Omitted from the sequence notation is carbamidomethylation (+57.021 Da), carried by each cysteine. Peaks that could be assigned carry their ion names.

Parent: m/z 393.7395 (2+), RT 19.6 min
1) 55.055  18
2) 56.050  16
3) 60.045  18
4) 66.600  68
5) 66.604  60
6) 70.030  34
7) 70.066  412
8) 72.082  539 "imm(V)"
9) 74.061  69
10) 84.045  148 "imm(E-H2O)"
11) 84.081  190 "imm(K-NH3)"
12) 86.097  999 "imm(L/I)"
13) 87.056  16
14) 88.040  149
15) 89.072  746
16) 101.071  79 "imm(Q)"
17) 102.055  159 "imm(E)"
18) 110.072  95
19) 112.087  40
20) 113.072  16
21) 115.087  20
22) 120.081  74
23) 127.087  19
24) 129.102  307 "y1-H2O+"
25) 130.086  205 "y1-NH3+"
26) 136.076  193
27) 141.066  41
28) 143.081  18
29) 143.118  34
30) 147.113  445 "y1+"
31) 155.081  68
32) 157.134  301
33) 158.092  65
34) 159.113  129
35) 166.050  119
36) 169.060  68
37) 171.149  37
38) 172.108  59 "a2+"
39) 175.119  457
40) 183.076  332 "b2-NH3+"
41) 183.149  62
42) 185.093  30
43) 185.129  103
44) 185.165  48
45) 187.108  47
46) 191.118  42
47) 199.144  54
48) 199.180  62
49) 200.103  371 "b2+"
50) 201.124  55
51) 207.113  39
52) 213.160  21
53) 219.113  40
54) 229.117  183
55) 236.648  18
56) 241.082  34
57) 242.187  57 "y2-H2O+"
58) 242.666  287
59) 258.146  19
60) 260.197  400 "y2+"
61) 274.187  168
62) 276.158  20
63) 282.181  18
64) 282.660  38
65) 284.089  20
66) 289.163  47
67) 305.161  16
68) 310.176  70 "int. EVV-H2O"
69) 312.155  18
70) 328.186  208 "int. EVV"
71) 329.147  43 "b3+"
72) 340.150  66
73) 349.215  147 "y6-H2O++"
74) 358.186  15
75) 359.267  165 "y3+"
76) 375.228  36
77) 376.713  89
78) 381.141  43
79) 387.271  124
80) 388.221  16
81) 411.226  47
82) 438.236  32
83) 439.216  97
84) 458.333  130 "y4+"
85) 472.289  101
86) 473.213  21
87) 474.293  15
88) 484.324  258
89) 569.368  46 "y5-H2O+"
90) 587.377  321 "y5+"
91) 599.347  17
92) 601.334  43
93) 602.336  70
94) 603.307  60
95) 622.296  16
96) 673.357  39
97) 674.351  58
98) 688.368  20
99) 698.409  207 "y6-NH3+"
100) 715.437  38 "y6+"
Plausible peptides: {"AQEVVLK": "high, 99%"}
Formula: C35H63N9O11
Calculated mass: 785.4647 Da
Mass error: -0.3 ppm
Protein: Translation initiation factor IF-2 (infB, Q1DAM6)
Protein positions: 942-948
Precursor neutral mass: 785.464 Da
Order not shown by the fragments: none

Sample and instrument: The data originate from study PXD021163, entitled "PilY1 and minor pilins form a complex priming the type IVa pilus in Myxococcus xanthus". Taxonomy: Myxococcus xanthus DK 1622. The study asks how PilY1 and four minor pilins contribute to type IVa pilus extension in Myxococcus xanthus. Label-free proteomics was used on whole-cell extracts of cells grown on CTT agar and on pull-downs of tagged PilY1.3 or PilW3 against tagged GFP controls, to find interaction partners within the pilus machine. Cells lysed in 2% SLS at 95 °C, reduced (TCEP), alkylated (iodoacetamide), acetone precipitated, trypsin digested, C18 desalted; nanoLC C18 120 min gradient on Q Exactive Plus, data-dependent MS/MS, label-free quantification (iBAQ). Conditions of this sample: strain: DK1622 derivative. The peptides result from digestion with trypsin.